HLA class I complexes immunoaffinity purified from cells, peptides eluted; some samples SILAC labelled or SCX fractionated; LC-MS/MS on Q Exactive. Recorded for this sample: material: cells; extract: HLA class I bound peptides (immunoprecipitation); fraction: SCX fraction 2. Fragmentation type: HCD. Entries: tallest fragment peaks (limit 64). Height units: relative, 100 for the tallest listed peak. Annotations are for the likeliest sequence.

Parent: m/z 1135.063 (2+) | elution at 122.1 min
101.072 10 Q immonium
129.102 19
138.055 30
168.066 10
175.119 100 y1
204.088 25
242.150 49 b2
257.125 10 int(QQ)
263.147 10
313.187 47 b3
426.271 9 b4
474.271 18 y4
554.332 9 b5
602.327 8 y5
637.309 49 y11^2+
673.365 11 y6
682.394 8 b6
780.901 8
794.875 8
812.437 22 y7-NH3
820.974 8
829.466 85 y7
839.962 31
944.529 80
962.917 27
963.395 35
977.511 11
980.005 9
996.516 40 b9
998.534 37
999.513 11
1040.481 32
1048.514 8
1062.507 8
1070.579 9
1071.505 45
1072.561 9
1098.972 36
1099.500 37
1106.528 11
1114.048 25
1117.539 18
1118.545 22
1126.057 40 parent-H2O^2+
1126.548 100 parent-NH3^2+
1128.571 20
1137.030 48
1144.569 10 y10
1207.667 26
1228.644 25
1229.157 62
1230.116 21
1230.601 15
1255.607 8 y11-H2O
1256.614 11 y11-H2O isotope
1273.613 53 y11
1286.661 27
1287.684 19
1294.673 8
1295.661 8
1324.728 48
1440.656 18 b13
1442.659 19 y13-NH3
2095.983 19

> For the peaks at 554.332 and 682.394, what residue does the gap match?
Delta = 128.062; match: glutamine (Q) (residue mass 128.059).

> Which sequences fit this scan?
IQALQQQADEAEDRAQGLQ(+0.98)R [good, 95%]

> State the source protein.
Tropomyosin alpha-4 chain (TPM4, P67936), residues 14 to 33.